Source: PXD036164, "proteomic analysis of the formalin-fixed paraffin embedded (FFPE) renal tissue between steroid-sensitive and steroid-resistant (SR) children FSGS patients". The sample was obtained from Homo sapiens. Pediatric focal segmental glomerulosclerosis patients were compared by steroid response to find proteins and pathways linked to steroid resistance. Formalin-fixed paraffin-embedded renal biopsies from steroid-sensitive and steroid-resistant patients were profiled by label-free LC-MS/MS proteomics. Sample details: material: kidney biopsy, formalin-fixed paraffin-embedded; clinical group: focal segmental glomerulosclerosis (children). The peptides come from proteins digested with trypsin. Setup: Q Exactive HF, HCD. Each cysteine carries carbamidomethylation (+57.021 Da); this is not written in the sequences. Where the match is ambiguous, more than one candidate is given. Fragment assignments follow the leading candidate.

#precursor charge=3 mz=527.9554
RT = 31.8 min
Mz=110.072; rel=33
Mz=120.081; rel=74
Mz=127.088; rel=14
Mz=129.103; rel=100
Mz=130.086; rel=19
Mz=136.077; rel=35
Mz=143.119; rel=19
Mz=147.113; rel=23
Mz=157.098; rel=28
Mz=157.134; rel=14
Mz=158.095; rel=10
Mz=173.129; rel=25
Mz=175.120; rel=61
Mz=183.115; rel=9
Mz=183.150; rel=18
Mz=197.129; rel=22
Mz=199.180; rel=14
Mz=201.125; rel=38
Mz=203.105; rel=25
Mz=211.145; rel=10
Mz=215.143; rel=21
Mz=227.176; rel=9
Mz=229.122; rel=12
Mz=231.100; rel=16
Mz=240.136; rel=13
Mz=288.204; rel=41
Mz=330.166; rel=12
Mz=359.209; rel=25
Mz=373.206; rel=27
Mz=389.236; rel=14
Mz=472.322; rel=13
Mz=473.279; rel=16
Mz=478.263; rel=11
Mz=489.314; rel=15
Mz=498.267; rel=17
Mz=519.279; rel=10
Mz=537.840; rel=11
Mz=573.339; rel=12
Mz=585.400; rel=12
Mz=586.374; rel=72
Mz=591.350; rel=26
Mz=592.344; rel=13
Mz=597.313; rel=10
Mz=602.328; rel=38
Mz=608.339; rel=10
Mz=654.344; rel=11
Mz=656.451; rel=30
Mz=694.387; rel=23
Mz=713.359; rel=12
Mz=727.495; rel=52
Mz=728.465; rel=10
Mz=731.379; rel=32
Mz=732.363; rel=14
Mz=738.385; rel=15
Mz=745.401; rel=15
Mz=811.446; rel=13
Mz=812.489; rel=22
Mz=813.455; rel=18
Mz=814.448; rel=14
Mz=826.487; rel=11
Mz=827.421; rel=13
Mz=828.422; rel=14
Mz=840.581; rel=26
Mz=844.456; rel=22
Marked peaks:
175.120  y1+ +R
473.279  y4+ +INA
602.328  y5+ +E
731.379  y6+ +E
844.456  y7+ +I
211.145  b2+ +LP
591.350  b6+
738.385  b7+ +M(+15.99)
158.095  y1-NH3+
713.359  y6-H2O+
827.421  y7-NH3+
573.339  b6-H2O+
183.150  a2+
828.422  y7-NH3+ 13C
Potential peptides:
#1 LPPPSVM(+15.99)IEEINAR - 99%
Molecular formula: C69H116N18O22S
Theoretical neutral mass: 1580.8232 Da
Mass error: +13.3 ppm
Bonds covered: 7 of 13
Source protein: Flavin-containing monooxygenase 1 (FMO1, Q01740)
Position in protein: 399-412
Protein's organism: Homo sapiens
Stretches of unproven order: L1-P2, P3-V6, I11-A13